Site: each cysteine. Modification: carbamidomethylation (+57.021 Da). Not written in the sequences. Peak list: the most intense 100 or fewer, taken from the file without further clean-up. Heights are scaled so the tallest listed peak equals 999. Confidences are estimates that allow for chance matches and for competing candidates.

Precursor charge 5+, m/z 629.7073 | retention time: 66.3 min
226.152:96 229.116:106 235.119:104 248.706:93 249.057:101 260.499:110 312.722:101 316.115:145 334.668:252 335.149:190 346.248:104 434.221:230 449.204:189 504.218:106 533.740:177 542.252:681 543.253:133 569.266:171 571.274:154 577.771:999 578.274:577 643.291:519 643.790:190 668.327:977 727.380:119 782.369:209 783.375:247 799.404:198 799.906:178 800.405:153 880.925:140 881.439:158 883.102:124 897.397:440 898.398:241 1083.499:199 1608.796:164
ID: EATSPKANKEILDEAYVMASVDNPHVCR, probable
PTMs: only the fixed ones | Elemental formula: C133H214N38O46S2 | Monoisotopic mass: 3143.5016 Da | Share of listed intensity explained: 74% | Protein: Epidermal growth factor receptor (EGFR, P00533) | Protein positions: 749-776 | Order taken from the database: E1-Y16, S20-V21, C27-R28
Ions assigned:
- y10(2+), 577.771
- y5, 668.327
- y9(2+), 542.252
- y10(2+) isotope, 578.274
- y11(2+), 643.291
- y7, 897.397
- y5(2+), 334.668
- y7 isotope, 898.398
- y3, 434.221
- y6, 782.369
- y9, 1083.499
- y2, 335.149
- y11(2+) isotope, 643.790
- y7(2+), 449.204
- y9-NH3(2+), 533.740
- y4, 571.274
- internal DEA, 316.115
- b16(2+), 880.925
- internal LD, 229.116
- internal PH, 235.119

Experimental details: This one is from Homo sapiens. Recorded for this sample: material: cells; genotype: wild type EGFR; extract: EGFR immunoprecipitate; method: AP-MS, Q Exactive. Enzymatic digestion was performed using trypsin. The method of fragmentation was HCD.